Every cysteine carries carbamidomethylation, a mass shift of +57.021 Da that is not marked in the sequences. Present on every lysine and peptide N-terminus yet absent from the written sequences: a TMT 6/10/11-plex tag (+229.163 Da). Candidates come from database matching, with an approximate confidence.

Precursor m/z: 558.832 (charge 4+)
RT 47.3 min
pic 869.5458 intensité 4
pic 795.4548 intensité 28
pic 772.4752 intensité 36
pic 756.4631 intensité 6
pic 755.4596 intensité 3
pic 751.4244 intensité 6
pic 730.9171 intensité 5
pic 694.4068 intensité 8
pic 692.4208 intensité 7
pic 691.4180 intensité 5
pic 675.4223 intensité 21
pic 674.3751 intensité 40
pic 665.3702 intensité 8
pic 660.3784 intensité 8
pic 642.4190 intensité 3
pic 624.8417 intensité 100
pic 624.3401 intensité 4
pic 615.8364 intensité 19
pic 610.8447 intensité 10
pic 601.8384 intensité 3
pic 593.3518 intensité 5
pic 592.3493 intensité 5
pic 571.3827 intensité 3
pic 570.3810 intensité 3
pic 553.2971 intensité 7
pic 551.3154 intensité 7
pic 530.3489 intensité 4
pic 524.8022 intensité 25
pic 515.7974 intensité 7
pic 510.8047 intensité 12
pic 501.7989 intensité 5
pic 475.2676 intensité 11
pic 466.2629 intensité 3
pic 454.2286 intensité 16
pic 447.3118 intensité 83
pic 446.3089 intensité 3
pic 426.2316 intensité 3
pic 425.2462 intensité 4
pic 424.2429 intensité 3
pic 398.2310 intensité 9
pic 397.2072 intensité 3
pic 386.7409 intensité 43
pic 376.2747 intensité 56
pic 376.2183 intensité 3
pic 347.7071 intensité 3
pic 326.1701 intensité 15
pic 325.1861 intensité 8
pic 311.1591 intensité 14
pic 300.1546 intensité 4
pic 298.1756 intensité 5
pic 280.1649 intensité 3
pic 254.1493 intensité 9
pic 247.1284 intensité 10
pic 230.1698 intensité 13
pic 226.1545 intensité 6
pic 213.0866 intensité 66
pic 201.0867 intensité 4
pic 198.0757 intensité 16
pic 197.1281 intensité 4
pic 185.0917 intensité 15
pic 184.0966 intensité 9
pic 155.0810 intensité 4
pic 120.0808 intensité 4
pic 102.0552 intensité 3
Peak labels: y1+ (376.27); y2+ (447.31); y4+ (675.42); y5+ (772.48); y5++ (386.74); b4+ (694.41); b4++ (347.71); b5+ (795.45); b5++ (398.23); b7++ (475.27); b8++ (524.80); b10++ (624.84); b11++ (674.38); b12++ (730.92); b7-H2O++ (466.26); b8-H2O++ (515.80); b9-H2O++ (551.32); b10-H2O++ (615.84); b11-H2O++ (665.37); int(PG) (155.08); int(PD-CO) (185.09); int(AE) (201.09); int(PD) (213.09); int(PGV) (254.15); int(VAE) (300.15); int(PGVA) (325.19); int(LPD) (326.17); int(PDIA) (397.21); int(PGVAE) (454.23); int(PGVAEV) (553.30); Imm-E (102.06); tag ion (230.17)
Sequence: VLDHTPGVAEVLPDIAK, probability 99%
Formula: C96[13C]8H172N22[15N]2O29 | Calculated mass: 2231.2931 Da | Share of listed intensity explained: 79% | Backbone bonds with an ion: 10 of 16

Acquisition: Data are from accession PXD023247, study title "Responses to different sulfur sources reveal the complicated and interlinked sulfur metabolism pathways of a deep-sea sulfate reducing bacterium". The biological source of the sample is Oceanidesulfovibrio marinus. Experimental condition: run type: fraction series; strain: CS1; material: cells. The protease here was trypsin. MS/MS on Q Exactive Plus, fragmentation by HCD.